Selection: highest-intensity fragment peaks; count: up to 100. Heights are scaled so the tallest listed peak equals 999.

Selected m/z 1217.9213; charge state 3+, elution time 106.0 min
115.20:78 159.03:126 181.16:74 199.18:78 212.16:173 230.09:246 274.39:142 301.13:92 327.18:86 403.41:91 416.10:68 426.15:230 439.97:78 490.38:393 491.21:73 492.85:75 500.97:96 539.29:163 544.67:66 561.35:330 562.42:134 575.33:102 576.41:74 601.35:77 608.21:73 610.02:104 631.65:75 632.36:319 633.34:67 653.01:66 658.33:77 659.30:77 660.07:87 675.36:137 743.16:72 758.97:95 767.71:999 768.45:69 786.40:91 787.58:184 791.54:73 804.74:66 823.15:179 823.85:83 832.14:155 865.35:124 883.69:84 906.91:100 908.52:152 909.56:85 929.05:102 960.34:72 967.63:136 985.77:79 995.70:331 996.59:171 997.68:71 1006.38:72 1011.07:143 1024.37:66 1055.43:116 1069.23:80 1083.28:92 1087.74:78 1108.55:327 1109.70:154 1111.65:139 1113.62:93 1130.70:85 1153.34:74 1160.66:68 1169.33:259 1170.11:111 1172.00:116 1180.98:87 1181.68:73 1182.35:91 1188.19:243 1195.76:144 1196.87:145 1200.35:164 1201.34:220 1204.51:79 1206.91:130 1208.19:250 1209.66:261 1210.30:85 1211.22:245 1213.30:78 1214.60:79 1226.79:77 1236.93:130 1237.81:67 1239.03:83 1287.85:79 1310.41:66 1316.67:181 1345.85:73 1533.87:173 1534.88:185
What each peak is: 159.03 -> b2, 212.16 -> b3-H2O, 230.09 -> b3, 274.39 -> y2, 301.13 -> b4, 403.41 -> y3, 490.38 -> y4, 491.21 -> y4 M+1, 561.35 -> y5, 562.42 -> y5 M+1, 632.36 -> y6, 633.34 -> y6 M+1, 767.71 -> y14^2+, 865.35 -> b10-H2O, 908.52 -> y8, 909.56 -> y8 M+1, 995.70 -> y9, 996.59 -> y9 M+1, 1087.74 -> b12, 1108.55 -> y10, 1109.70 -> y10 M+1, 1169.33 -> y21^2+, 1533.87 -> y14, 1534.88 -> y14 M+1
Proposed peptide: SAAAADGPEIFGDIPNFTDTQPTVQLSEFAASEVR
Probability correct: 98%
Elemental formula: C160H243N41O57
Calculated mass: 3650.7377 Da
Precursor mass error: +1.2 ppm
Cleavages seen: 14 of 34
Precursor neutral mass: 3650.742 Da
Order not shown by the fragments: S1-A2, A5-G12, D13-I14, P15-Q21, P22-Q25, E28-F29, V34-R35

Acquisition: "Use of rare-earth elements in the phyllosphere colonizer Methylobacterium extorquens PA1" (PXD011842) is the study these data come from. The sample was prepared from Methylorubrum extorquens PA1. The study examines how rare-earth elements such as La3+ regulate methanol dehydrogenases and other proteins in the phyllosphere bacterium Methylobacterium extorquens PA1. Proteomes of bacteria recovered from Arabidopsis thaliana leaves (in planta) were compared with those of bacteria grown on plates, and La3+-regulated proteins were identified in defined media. Experimental condition: strain: PA1; material: bacterial cells; setting: in planta (Arabidopsis thaliana phyllosphere). The proteins had been digested by trypsin. Spectra were recorded on Orbitrap Fusion using HCD fragmentation. Expect fragment mass errors of up to 0.5 m/z.